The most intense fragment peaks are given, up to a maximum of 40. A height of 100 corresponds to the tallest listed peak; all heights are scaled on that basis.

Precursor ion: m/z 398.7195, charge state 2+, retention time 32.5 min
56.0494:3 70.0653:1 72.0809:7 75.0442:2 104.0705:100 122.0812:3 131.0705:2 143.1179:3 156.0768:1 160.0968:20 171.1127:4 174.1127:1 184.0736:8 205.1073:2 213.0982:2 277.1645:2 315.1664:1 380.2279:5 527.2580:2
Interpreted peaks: 156.0768 [y1 +H]; 213.0982 [y2 +G]; 527.2580 [y6]; 171.1127 [b2 +VA]; 143.1179 [a2]; 72.0809 [immonium V]
Proposed peptide: VAVGSAVGH
Chance of being right: 0.50
Could also be: VAVGGTVGH - 0.30
Precursor neutral mass: 795.424 Da

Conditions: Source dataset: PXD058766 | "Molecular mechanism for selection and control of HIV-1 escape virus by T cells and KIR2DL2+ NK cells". Species listed for the study: Homo sapiens and Human immunodeficiency virus 1. Digestion protocol: none (no protease). Mass spectrometer used: Q Exactive HF.